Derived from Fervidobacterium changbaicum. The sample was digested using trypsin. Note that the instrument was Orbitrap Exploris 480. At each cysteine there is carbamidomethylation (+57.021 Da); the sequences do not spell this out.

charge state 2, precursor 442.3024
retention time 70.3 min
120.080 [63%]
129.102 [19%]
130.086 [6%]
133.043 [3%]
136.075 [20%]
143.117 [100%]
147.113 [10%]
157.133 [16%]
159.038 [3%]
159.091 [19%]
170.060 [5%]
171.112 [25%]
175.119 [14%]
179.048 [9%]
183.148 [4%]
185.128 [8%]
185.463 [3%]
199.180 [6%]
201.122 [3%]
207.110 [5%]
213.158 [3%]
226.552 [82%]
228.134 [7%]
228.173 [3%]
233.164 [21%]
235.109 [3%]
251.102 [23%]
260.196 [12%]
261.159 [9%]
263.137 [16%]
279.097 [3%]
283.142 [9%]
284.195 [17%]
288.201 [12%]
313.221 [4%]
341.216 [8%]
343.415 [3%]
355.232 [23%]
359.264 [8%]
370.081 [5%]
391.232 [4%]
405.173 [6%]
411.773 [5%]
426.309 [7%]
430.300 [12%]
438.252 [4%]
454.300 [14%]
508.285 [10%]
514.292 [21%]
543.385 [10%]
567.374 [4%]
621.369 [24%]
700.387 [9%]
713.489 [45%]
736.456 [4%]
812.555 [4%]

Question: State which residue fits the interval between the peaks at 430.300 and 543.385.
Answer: Measured gap 113.085 versus residue mass 113.084: a match to leucine or isoleucine (L/I).

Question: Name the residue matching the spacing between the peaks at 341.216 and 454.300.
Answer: The step is 113.084; leucine or isoleucine (L/I) has residue mass 113.084 and matches it.

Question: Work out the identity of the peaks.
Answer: y1 at 147.113, y2 at 260.196, y3 at 359.264, y4 at 430.300, y5 at 543.385, y7 at 713.489, y8 at 812.555, b2 at 171.112, b3 at 228.134, b4 at 341.216, b5 at 454.300, y1-H2O at 129.102, y1-NH3 at 130.086, a2 at 143.117, a4 at 313.221, a5 at 426.309, internal GII at 284.195, internal GIIA at 355.232

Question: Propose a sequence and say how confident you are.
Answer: AVGIIAVLK - secure

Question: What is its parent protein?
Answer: FecR family protein (CBS1_06385, A0ABX5QSA4), residues 198 to 206.

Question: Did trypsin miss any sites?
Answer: No site was missed.

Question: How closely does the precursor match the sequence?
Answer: From the calculated m/z, 442.3024, an error of 0.0 ppm follows.

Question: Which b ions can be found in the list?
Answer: b2, b3, b4 and b5.